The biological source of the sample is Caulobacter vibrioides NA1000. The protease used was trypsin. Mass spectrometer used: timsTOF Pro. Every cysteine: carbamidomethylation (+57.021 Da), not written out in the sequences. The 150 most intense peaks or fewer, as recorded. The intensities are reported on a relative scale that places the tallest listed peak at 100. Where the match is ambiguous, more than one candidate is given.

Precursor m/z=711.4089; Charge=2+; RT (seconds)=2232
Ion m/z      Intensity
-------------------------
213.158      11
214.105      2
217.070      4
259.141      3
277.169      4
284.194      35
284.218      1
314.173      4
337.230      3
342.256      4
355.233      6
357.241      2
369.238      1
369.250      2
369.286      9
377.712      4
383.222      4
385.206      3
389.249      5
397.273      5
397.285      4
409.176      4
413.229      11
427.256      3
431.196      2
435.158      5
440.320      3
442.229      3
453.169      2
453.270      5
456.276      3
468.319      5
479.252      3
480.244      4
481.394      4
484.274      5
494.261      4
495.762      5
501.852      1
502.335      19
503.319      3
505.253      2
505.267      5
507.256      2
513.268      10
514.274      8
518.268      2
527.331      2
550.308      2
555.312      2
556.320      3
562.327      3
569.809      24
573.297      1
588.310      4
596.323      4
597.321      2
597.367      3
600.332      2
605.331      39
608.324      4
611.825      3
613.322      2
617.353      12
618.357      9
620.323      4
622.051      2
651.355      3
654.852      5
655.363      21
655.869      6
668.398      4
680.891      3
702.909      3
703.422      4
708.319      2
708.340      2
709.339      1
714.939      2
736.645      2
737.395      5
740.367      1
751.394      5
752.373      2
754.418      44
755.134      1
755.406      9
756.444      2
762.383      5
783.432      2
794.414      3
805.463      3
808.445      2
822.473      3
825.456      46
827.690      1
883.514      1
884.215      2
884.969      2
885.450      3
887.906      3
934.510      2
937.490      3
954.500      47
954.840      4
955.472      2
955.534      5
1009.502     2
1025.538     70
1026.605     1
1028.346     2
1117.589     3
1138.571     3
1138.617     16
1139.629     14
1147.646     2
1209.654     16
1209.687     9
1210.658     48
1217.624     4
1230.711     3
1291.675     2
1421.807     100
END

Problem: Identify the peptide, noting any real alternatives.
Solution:
1. IVALAEAHDLLTR | 0.99

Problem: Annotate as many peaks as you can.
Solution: 213.158 b2 | 259.141 y2-NH3 | 284.194 b3 | 355.233 internal-VALA | 369.286 a4 | 377.712 y6++ | 385.206 internal-ALAE | 389.249 y3 | 397.285 b4 | 413.229 y7++ | 440.320 a5 | 453.169 internal-EAHD | 468.319 b5 | 502.335 y4 | 513.268 y9++ | 569.809 y10++ | 596.323 y11-H2O++ | 597.367 b6 | 600.332 y5-NH3 | 605.331 y11++ | 617.353 y5 | 618.357 y5 isotope | 654.852 y12++ | 668.398 b7 | 702.909 parent-NH3++ | 737.395 y6-NH3 | 754.418 y6 | 805.463 b8 | 808.445 y7-NH3 | 825.456 y7 | 937.490 y8-NH3 | 954.500 y8 | 1025.538 y9 | 1138.617 y10 | 1139.629 y10 isotope | 1209.654 y11 | 1291.675 y12-NH3 | 1421.807 parent

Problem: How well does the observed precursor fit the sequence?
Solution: Since the calculated m/z is 711.4092, the error works out to -0.4 ppm.